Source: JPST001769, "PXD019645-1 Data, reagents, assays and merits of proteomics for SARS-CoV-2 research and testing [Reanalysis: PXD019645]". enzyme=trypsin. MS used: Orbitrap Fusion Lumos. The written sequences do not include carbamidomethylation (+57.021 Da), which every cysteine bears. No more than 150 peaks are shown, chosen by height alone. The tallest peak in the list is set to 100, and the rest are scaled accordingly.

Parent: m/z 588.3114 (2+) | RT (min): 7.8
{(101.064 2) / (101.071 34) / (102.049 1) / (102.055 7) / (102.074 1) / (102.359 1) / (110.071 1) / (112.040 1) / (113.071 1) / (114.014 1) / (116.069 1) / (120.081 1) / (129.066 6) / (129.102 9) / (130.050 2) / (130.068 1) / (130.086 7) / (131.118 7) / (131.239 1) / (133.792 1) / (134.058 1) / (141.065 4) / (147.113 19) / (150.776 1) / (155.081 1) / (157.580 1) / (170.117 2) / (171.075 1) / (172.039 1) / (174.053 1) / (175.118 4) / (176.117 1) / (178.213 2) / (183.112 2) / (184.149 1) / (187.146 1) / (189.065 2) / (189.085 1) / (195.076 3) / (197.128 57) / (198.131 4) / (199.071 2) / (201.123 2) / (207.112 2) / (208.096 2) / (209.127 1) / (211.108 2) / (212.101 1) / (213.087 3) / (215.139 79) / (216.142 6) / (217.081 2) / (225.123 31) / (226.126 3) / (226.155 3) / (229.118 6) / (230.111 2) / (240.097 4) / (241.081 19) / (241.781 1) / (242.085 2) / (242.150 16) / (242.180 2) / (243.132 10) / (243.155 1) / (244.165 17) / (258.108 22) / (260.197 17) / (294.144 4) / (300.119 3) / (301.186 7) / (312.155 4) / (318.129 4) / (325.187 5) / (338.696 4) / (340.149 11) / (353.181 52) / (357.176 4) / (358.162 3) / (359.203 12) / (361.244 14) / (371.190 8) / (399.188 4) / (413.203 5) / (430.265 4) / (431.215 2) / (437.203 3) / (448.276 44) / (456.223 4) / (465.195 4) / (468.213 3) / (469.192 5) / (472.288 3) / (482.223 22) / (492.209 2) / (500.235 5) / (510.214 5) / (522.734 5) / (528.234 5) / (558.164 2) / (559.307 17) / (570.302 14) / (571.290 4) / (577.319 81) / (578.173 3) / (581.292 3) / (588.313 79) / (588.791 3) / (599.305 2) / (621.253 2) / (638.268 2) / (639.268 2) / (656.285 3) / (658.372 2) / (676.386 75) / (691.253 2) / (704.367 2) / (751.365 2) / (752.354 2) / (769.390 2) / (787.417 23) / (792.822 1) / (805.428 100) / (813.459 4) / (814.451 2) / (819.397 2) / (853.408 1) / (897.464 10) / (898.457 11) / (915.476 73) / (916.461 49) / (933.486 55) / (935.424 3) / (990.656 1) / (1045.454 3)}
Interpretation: ELQEVESTLK (confidence 0.99)
PTMs: none | Calculated monoisotopic mass: 1174.6081 Da | Precursor mass error: +0.1 ppm | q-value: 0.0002 | Neutral mass: 1174.608 Da | Residues the ladder does not order: E1-L2
Labelled peaks: 805.43 [y7]; 577.32 [y5]; 215.14 [a2]; 588.31 [precursor(2+)]; 676.39 [y6]; 915.48 [y8-18]; 933.49 [y8]; 353.18 [b3-18]; 916.46 [y8-17]; 448.28 [y4]; 101.07 [immonium Q]; 225.12 [b2-18]; 787.42 [y7-18]; 258.11 [internal-QE]; 482.22 [b4-18]; 147.11 [y1]; 559.31 [y5-18]; 260.20 [y2]; 242.15 [internal-LQ]; 361.24 [y3]; 340.15 [internal-EVE-18]; 243.13 [b2]; 129.10 [y1-18]; 371.19 [b3]; 130.09 [y1-17]; 102.06 [a1]; 229.12 [internal-EV]; 216.14 [a2 13C]; 500.24 [b4]; 430.27 [y4-18]; 318.13 [internal-EST]; 240.10 [internal-QE-18]; 357.18 [internal-QEV]; 338.70 [y6(2+)]; 358.16 [internal-EVE]; 226.13 [b2-18 13C]; 300.12 [internal-EST-18]; 581.29 [b5-18]; 211.11 [internal-EV-18]; 658.37 [y6-18]; 431.22 [internal-ESTL]; 199.07 [internal-ES-18]; 201.12 [internal-EV-28]; 230.11 [internal-QE-28]; 599.31 [b5]; 217.08 [internal-ES]; 243.16 [internal-LQ 13C]; 102.07 [immonium Q 13C]; 171.08 [internal-ST-18]; 189.09 [internal-ST]